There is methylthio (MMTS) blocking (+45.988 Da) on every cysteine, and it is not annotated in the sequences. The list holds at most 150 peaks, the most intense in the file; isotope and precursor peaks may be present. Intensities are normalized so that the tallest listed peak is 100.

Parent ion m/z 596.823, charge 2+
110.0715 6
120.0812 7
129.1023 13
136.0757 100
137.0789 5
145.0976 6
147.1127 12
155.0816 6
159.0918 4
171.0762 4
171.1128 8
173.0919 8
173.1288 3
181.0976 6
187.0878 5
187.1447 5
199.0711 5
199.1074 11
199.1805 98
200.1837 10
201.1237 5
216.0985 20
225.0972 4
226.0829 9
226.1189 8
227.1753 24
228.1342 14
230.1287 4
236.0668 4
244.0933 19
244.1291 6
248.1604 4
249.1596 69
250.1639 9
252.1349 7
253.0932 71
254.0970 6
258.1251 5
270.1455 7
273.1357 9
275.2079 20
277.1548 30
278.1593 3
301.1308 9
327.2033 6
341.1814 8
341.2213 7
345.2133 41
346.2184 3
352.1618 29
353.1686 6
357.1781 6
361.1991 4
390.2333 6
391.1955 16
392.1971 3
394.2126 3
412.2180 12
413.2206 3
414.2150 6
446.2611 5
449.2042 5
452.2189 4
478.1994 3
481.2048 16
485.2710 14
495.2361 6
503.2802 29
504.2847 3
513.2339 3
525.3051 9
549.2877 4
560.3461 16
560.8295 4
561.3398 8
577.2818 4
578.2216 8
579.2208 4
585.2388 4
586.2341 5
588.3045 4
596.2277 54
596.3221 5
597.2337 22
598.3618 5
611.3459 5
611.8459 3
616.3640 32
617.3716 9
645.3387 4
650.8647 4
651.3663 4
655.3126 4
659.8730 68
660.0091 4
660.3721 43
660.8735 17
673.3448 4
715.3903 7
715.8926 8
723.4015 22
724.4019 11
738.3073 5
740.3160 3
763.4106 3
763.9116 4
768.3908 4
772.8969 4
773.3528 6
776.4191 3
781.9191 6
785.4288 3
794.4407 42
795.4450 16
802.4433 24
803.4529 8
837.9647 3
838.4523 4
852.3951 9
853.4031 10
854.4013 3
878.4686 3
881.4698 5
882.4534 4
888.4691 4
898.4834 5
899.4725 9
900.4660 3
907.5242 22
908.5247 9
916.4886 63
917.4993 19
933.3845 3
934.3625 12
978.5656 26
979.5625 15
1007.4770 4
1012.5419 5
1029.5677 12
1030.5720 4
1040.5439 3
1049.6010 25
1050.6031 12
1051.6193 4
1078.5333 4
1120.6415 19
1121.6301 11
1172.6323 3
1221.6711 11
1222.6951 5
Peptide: YLNWIGTPTK
ID confidence: 99%
Modified residues: none
Formula: C57H85N13O15
Calculated monoisotopic mass: 1191.6288 Da
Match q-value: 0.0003
Protein match: 6-phosphofructo-2-kinase/fructose-2,6-bisphosphatase 1 (Pfkfb1, P07953)
Species: Rattus norvegicus
Order taken from the database: none
Peak identities: y1 +K 147.1127, y2 +T 248.1604, y3 +P 345.2133, y4 +T 446.2611, y5 +G 503.2802, y6 +I 616.3640, y7 +W 802.4433, y8 +N 916.4886, y9 +L 1029.5677, b2 +YL 277.1548, b3 +N 391.1955, b4 +W 577.2818, y1-H2O 129.1023, y3-H2O 327.2033, y5-H2O 485.2710, y8-H2O 898.4834, y9-NH3 1012.5419, a2 249.1596, precursor-NH3^2+ 588.3045, internal GTPT 357.1781, internal LNW 414.2150, immonium Y 136.0757, immonium W 159.0918, immonium Y isotope 137.0789, a2 isotope 250.1639, b2 isotope 278.1593, y3 isotope 346.2184, b3 isotope 392.1971, y5 isotope 504.2847, y6 isotope 617.3716, y7 isotope 803.4529, y8 isotope 917.4993, y9 isotope 1030.5720

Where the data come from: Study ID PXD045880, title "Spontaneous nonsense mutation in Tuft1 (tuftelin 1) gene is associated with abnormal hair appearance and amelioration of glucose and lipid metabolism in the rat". Species: Rattus norvegicus. Conditions of this sample: strain: BXH6 recombinant inbred; material: liver; genotype: wild type. Protein cleavage by trypsin. The instrument was Orbitrap Exploris 480, and the fragmentation method was HCD.